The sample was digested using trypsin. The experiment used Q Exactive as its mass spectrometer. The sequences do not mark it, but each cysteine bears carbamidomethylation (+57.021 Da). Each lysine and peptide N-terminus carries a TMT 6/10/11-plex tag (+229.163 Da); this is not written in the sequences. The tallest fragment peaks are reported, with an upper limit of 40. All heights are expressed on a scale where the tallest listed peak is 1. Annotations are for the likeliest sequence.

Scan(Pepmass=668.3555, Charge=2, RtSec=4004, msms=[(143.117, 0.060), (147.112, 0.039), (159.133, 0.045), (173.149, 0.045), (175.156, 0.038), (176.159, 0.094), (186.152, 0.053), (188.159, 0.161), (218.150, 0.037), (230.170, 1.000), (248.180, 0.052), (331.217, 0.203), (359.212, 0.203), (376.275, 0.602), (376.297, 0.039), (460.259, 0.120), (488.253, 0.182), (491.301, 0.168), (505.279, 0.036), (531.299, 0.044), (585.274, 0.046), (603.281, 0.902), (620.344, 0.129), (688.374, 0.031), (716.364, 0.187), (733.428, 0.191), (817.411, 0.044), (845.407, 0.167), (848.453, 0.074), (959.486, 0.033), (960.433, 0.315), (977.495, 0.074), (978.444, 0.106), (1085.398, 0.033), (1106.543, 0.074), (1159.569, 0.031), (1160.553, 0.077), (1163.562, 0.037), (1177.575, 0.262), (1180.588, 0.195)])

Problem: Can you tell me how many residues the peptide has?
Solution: Residues: 7.

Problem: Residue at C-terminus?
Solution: Residue: lysine (K).

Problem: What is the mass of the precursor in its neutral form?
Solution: By the relation M = (m/z − 1.00728) × 2, M is 1334.696 Da.

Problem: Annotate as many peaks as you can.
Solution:
376.275 y1 +K
491.301 y2 +D
620.344 y3 +E
733.428 y4 +L
848.453 y5 +D
977.495 y6 +E
359.212 b1 +E
488.253 b2 +E
603.281 b3 +D
716.364 b4 +L
845.407 b5 +E
960.433 b6 +D
959.486 y6-H2O
585.274 b3-H2O
331.217 a1
460.259 a2
688.374 a4
817.411 a5
230.170 tag ion

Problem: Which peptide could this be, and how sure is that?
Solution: EEDLEDK
How sure: 0.99